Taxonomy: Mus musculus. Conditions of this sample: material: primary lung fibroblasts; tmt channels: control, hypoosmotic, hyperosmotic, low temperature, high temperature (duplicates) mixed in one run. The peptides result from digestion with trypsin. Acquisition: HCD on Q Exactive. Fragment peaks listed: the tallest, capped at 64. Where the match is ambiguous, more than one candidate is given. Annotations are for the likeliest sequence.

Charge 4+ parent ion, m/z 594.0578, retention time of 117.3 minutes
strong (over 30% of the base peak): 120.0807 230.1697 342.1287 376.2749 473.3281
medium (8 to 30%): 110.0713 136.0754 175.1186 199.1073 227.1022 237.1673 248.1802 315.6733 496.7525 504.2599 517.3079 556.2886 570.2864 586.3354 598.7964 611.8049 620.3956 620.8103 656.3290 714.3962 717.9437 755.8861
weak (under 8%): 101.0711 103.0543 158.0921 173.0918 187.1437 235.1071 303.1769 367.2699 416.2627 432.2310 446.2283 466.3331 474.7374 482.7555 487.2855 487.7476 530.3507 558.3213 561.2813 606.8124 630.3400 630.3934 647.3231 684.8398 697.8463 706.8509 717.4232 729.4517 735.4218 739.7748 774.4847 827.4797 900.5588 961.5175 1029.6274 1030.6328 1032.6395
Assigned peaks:
376.2749 y1 +K(tmt)
473.3281 y2 +P
237.1673 y2++
620.3956 y3 +F
735.4218 y4 +D
961.5175 y6 +PE
630.3400 b3 +(tmt)-RED
315.6733 b3++
446.2283 b6++ +GGF
496.7525 b7++ +T
570.2864 b8++ +F
620.8103 b9++ +T
656.3290 b10++ +A
706.8509 b11++ +T
487.7476 b7-H2O++
561.2813 b8-H2O++
611.8049 b9-H2O++
647.3231 b10-H2O++
697.8463 b11-H2O++
173.0918 TA internal
199.1073 TP internal
227.1022 PE internal
342.1287 PED internal
120.0807 immonium F
230.1697 cleaved tag
Suggested sequence: (tmt)-REDGGFTFTATPEDFPK(tmt) 99%
Chemical formula: C102[13C]8H163N23[15N]2O33 | Calculated mass: 2372.2054 Da | Bonds covered: 11 of 16 | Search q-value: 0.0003 | Protein match: Transducin beta-like protein 2 (Tbl2, Q9R099) | Location: 165-181 | Taxon: Mus musculus | Measured neutral mass: 2372.202 Da